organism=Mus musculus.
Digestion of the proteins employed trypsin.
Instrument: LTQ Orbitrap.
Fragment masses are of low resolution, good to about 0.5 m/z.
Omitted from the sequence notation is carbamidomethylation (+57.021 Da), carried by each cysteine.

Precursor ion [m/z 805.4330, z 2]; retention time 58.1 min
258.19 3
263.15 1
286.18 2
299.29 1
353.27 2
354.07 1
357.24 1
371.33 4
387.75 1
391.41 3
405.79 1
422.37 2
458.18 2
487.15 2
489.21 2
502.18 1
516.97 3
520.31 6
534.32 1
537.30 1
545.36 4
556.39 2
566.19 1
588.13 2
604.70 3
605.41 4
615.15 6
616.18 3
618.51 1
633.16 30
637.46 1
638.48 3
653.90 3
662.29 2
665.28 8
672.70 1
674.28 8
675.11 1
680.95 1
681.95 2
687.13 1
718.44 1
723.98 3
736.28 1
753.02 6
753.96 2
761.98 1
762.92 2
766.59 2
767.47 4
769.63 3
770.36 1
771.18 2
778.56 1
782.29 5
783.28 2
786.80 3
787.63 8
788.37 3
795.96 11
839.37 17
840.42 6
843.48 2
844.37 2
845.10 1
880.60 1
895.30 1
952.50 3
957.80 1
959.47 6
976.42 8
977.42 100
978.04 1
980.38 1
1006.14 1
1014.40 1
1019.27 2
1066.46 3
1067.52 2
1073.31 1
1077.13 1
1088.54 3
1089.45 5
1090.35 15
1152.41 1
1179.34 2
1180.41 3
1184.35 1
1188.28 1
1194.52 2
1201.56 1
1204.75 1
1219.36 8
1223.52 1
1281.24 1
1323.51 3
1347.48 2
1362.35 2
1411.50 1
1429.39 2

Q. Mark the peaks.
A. {"422.37": "y4", "767.47": "y7 +ETD", "977.42": "y9 +PL", "1090.35": "y10 +L", "674.28": "y12++ +QE", "723.98": "y13++ +V", "633.16": "b5", "959.47": "y9-H2O", "665.28": "y12-H2O++", "615.15": "b5-H2O", "795.96": "precursor-H2O++"}

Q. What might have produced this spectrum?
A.
  YVQELPLETDGALR[Label:13C(6)] | secure

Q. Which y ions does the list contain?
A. y4, y7, y9, y10, y12 and y13.

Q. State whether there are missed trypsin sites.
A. Zero.